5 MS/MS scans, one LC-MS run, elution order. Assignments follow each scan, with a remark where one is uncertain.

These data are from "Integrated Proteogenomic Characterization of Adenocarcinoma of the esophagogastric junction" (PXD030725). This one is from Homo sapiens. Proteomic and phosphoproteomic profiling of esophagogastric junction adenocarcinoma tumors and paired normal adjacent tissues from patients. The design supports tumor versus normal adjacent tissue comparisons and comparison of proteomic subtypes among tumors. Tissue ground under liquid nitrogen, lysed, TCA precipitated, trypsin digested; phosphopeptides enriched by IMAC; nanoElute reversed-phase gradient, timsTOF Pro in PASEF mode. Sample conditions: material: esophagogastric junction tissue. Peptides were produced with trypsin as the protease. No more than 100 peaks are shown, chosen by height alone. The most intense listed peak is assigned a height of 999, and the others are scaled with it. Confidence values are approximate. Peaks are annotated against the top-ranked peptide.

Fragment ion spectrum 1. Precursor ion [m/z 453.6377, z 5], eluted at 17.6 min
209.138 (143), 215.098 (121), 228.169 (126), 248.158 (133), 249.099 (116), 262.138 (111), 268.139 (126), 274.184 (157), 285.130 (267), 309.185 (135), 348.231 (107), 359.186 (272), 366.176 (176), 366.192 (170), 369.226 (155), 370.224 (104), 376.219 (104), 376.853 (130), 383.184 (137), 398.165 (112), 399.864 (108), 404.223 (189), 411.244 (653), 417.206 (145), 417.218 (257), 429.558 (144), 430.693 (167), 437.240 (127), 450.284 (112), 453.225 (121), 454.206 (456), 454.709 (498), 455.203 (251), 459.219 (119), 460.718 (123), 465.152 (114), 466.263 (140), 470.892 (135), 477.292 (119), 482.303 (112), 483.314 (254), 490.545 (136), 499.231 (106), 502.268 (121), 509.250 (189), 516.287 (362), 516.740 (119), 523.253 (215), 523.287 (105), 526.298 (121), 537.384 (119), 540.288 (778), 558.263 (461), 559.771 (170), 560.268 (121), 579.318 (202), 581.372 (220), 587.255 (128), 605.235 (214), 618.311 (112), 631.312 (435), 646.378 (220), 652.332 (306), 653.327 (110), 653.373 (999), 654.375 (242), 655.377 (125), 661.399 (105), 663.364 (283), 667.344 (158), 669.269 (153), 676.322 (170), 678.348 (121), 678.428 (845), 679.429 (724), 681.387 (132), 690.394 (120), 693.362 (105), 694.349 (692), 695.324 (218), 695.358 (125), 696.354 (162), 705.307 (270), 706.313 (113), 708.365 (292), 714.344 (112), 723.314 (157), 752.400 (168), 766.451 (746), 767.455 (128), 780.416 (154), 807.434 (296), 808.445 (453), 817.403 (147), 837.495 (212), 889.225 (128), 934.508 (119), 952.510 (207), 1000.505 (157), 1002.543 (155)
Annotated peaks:
y2+ +VR	274.184
y3+ +H	411.244
y4+ +E	540.288
y5+ +I	653.373
y6+ +I	766.451
y7+ +A	837.495
y8+ +N[+0.9840]	952.510
y9++ +V	526.298
b2+ +HF	285.130
b4+ +VD	499.231
b6+ +SH	723.314
b7++ +H	430.693
b12++	714.344
y4-NH3+	523.253
y4-NH3++	262.138
y8-H2O+	934.508
b3-H2O+	366.192
b6-H2O+	705.307
a6+	695.324
internal-EHV	366.176
y5+ 13C	654.375
y5+ 13C2	655.377
b6-H2O+ 13C	706.313
y6+ 13C	767.455
Call: HFVDSHHQKPVN[+0.9840]AIIEHVR (prob. 80%); else HFVDSHHQ[+0.9840]KPVNAIIEHVR (prob. 10%)
Too few site-determining ions to place the modification firmly.

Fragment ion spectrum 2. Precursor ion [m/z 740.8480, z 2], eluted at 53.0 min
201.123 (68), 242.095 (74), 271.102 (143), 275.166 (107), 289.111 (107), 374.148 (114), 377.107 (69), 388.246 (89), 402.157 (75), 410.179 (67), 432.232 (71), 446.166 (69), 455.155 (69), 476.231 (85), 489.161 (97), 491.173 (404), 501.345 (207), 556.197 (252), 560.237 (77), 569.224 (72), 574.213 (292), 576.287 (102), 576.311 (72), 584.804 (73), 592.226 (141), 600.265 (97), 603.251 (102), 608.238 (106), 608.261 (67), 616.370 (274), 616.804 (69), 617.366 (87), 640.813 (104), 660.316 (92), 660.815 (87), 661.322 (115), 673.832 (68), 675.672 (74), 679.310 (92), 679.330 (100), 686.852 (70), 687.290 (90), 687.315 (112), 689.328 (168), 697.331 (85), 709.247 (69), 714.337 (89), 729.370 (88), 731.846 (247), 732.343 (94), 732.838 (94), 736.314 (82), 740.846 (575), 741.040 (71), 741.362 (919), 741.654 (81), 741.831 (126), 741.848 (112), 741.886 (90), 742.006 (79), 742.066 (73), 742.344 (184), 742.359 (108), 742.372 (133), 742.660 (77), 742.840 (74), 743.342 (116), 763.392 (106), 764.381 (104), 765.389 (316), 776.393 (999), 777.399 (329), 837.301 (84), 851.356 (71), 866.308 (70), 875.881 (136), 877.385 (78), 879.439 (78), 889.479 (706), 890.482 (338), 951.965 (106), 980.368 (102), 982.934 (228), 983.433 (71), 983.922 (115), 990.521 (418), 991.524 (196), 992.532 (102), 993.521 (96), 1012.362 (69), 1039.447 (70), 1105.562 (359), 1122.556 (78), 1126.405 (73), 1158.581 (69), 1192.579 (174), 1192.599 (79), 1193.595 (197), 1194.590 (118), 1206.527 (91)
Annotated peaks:
y3+ +GAK	275.166
y5+ +LL	501.345
y6+ +D	616.370
y7+ +C[+57.0215]	776.393
y8+ +I	889.479
y9+ +T	990.521
y10+ +D	1105.562
y11+ +S	1192.579
y14++ +GGS	697.331
b4+	289.111
b6+ +SD	491.173
b7+ +T	592.226
b10+ +IC[+57.0215]D	980.368
b12+ +LL	1206.527
y2-NH3+	201.123
y13-NH3++	660.316
b4-H2O+	271.102
b7-H2O+	574.213
b8-H2O+	687.290
precursor-H2O++	731.846
precursor++	740.846
y13-NH3++ 13C	660.815
y13-NH3++ 13C2	661.322
precursor-H2O++ 13C	732.343
precursor-H2O++ 13C2	732.838
y7+ 13C	777.399
y8+ 13C	890.482
y9+ 13C	991.524
y9+ 13C2	992.532
Call: SGGSSDTIC[+57.0215]DLLGAK (prob. 99%)
Modifications: carbamidomethylation on C9
Order taken from the database: G2-S4, G13-K15

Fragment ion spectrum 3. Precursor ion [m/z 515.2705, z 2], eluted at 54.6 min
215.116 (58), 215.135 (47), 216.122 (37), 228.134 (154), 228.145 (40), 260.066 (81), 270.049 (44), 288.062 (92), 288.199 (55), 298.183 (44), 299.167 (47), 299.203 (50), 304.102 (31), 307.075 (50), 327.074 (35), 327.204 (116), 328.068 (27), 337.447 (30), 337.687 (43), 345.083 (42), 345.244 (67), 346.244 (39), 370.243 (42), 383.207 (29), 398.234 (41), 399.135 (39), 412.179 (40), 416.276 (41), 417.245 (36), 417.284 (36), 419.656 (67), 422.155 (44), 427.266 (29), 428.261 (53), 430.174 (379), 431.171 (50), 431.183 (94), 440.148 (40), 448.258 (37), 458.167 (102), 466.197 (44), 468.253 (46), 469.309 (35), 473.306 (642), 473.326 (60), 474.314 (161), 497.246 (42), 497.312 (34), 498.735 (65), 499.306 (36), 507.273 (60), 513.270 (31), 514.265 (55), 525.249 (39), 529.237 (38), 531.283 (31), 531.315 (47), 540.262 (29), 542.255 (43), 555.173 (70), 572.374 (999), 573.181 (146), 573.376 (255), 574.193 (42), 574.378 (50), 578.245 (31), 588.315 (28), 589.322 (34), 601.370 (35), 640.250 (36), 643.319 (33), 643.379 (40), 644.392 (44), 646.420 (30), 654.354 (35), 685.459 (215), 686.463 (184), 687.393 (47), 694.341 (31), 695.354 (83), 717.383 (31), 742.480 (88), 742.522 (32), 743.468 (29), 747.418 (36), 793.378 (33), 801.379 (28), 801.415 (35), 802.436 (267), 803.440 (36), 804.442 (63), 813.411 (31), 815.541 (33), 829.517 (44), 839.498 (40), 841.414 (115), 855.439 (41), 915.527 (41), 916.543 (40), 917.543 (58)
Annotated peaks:
y3+ +VVK	345.244
y5+ +GA	473.306
y6+ +V	572.374
y7+ +I	685.459
y8+ +G	742.480
y9+ +S	829.517
b3+ +C[+39.9949]GS	288.062
b4+ +G	345.083
b5+ +I	458.167
b3-H2O+	270.049
b4-H2O+	327.074
a3+	260.066
a5+	430.174
internal-VGA	228.134
y5+ 13C	474.314
y6+ 13C	573.376
y6+ 13C2	574.378
y7+ 13C	686.463
Call: C[+39.9949]GSGIVGAVVK (prob. 70%); else another sequence or form (prob. 30%)

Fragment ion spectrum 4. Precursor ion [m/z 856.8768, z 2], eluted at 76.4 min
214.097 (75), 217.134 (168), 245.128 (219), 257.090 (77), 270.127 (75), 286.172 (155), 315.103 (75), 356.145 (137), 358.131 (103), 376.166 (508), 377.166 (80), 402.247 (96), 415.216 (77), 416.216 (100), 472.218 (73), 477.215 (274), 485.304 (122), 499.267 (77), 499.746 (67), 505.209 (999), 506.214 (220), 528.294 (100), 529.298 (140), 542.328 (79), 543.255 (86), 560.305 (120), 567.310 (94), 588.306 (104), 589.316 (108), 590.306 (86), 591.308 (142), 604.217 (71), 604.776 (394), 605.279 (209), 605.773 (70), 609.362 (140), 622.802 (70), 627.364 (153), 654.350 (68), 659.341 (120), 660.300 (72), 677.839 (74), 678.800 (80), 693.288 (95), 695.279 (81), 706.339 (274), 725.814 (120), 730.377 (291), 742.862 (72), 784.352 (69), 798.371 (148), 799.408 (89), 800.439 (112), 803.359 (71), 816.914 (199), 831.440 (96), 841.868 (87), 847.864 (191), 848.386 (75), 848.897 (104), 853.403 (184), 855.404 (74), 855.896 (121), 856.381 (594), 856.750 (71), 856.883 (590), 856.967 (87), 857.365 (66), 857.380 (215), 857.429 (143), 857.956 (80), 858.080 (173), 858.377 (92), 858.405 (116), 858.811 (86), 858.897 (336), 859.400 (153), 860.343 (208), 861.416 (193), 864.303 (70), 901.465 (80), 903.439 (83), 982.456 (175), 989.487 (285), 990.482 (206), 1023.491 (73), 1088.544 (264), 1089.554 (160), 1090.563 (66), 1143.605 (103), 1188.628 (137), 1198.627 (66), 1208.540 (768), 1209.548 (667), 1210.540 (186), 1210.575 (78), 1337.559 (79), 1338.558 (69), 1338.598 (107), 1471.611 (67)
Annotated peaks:
y5+	591.308
y6+ +D	706.339
y7+ +F	853.403
y8+ +E	982.456
y10+ +PE	1208.540
y10++	604.776
y11+ +E	1337.559
b2+ +[+26.0157]-FA	245.128
b3+ +M	376.166
b4+ +E	505.209
b7+ +PEE	860.343
y11-H2O++	660.300
y12-H2O++	725.814
a2+	217.134
a4+	477.215
precursor-H2O++	847.864
internal-EPE	356.145
b3+ 13C	377.166
b4+ 13C	506.214
y10++ 13C	605.279
y10+ 13C	1209.548
y11+ 13C	1338.558
Call: [+26.0157]-FAMEPEEFDSDTLR (prob. 90%)
Modifications: an acetaldehyde adduct on the N-terminus
Order taken from the database: F1-A2, P5-E6, S10-R14

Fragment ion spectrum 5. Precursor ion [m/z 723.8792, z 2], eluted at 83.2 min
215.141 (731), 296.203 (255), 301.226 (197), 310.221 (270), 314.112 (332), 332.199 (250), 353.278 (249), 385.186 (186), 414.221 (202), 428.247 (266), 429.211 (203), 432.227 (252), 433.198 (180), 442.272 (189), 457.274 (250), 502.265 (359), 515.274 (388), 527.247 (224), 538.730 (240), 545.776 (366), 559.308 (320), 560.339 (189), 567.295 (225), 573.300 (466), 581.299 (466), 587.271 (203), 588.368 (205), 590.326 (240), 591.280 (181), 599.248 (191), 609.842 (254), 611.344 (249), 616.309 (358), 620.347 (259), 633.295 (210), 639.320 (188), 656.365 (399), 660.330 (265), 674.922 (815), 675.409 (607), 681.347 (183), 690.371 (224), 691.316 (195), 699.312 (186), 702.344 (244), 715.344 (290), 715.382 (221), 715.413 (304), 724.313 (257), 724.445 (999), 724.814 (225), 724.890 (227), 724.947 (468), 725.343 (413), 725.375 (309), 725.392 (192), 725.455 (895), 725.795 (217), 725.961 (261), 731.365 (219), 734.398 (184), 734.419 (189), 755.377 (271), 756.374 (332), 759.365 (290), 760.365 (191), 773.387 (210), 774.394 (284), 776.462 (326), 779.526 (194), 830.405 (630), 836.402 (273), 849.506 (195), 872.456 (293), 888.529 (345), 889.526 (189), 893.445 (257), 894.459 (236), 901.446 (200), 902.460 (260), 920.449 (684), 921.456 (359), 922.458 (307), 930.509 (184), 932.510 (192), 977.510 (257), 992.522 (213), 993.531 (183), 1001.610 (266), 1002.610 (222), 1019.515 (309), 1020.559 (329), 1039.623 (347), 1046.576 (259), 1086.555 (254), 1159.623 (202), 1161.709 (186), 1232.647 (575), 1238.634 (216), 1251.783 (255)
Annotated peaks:
y2+ +PV	215.141
y5+ +AAA	428.247
b3+ +AFL	332.199
b7+	702.344
b8+ +A	773.387
b9+ +F	920.449
b10+ +V	1019.515
b13+ +AAA	1232.647
b8-H2O+	755.377
precursor-NH3++	715.382
b9+ 13C	921.456
b9+ 13C2	922.458
Call: AFLADPSAFVAAAPV (prob. 65%); else another sequence or form (prob. 35%)